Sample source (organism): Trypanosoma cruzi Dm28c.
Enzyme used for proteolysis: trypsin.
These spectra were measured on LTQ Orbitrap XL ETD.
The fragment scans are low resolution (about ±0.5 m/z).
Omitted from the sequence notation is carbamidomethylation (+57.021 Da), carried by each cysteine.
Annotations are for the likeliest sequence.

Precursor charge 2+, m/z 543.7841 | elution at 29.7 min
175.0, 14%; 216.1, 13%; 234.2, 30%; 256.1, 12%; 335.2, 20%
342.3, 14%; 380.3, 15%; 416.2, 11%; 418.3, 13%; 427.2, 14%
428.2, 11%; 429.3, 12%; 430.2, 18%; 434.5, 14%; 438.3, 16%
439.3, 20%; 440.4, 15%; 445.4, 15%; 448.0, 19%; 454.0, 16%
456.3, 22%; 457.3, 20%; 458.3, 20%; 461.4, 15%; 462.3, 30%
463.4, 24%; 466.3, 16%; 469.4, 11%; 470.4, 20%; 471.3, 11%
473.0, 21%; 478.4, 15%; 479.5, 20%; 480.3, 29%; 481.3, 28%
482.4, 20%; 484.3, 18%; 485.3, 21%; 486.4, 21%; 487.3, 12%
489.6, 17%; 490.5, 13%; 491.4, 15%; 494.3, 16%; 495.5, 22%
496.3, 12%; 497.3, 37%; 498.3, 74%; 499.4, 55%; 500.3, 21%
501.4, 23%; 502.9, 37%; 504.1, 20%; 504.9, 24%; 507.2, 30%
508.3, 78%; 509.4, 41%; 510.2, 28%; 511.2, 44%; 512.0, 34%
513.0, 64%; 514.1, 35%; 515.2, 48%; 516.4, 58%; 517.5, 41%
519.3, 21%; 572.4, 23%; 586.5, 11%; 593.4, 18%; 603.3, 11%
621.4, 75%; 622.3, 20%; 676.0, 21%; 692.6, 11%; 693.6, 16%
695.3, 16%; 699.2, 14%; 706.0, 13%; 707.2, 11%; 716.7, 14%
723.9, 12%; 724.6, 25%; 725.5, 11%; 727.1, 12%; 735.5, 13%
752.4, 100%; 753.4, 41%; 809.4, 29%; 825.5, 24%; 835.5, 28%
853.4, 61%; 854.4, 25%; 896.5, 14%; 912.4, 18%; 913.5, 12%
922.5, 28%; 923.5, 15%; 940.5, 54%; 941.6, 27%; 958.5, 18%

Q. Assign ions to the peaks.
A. 216.1 y2-H2O+ | 234.2 y2+ | 335.2 y3+ | 458.3 b4+ | 466.3 y4+ | 603.3 b5-H2O+ | 621.4 b5+ | 622.3 b5+ iso1 | 752.4 b6+ | 753.4 b6+ iso1 | 835.5 b7-H2O+ | 853.4 b7+ | 854.4 b7+ iso1 | 912.4 y8-H2O+ or a8+ | 922.5 b8-H2O+ | 940.5 b8+ | 941.6 b8+ iso1

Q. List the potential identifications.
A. RLTSYMTSK
Chance of being right: 99%